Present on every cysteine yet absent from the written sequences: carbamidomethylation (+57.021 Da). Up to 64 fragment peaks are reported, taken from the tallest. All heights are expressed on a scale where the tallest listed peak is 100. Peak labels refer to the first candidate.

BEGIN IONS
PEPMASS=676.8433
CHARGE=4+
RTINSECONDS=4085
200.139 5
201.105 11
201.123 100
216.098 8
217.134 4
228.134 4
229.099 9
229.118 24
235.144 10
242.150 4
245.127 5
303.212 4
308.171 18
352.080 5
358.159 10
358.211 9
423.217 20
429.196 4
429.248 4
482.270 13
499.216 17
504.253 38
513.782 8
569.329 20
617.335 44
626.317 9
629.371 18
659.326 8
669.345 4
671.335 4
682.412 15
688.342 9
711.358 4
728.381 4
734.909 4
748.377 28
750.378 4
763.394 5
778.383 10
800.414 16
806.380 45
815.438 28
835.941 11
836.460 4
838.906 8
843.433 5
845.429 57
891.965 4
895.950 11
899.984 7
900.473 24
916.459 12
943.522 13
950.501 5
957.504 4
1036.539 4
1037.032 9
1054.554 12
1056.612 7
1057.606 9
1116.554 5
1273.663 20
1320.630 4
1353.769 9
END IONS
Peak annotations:
504.253 y4
617.335 y5
748.377 y6
845.429 y7
423.217 y7(2+)
916.459 y8
1273.663 y11
308.171 b3
806.380 b8
800.414 y14-H2O(2+)
659.326 b7-H2O
778.383 a8
358.211 PFL internal
429.248 PFLA internal
499.216 PGSQE internal
626.317 PPSESK internal
Sequence: VAHPGSQEPPSESKPFLAPMISNQR [0.90]
Chemical formula: C118H186N34O37S | Precursor mass error: +0.1 ppm | Intensity explained: 41% | Bonds covered: 8 of 24 | Protein: NADPH-dependent diflavin oxidoreductase 1 (NDOR1, Q9UHB4) | Organism: Homo sapiens | Stretches of unproven order: V1-H3, P4-E8, P9-K14, P15-L17, S22-R25

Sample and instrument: The material is from Homo sapiens. Sample details: material: cultured cells; fraction: HILIC fraction 14. Peptides were generated by digestion with trypsin. Fragmentation was carried out by HCD.